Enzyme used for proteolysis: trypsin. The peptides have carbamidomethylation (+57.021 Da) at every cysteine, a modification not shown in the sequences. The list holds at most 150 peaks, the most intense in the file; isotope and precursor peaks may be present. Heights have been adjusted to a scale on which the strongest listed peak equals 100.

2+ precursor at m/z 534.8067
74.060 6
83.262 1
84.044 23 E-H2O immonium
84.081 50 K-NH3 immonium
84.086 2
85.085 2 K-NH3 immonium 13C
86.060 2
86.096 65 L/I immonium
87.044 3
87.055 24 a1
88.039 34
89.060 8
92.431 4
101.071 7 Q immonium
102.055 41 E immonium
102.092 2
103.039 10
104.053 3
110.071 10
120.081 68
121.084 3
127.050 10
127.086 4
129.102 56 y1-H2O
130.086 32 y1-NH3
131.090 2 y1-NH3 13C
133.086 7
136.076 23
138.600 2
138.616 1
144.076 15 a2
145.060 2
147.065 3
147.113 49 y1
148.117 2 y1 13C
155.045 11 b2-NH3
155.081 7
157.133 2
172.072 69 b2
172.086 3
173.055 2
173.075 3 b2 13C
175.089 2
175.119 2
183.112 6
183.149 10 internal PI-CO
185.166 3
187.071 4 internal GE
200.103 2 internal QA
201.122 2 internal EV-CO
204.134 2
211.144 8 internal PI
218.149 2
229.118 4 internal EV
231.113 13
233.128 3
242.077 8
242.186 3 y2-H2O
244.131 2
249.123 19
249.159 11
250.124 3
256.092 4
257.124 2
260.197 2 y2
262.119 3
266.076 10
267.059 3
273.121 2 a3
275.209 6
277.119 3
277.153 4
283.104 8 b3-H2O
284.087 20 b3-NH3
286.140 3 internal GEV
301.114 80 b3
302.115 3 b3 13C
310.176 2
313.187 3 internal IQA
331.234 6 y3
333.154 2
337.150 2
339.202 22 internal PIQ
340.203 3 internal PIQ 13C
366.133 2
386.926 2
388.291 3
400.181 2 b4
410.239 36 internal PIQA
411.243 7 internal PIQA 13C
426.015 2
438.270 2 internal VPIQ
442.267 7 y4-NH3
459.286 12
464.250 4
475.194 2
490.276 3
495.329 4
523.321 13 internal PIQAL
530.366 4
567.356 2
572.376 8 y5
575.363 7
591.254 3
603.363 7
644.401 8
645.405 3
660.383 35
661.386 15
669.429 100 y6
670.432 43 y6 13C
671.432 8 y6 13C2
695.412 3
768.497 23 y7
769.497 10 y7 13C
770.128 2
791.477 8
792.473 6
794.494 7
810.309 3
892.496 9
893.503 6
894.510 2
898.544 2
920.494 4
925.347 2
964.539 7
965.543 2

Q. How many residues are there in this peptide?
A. Residue count: 10.

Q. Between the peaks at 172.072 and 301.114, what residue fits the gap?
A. The spacing comes out at 129.042. That corresponds to glutamate (E), residue mass 129.043.

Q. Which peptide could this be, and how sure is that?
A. NGEVPIQALK
Assignment confidence: 99%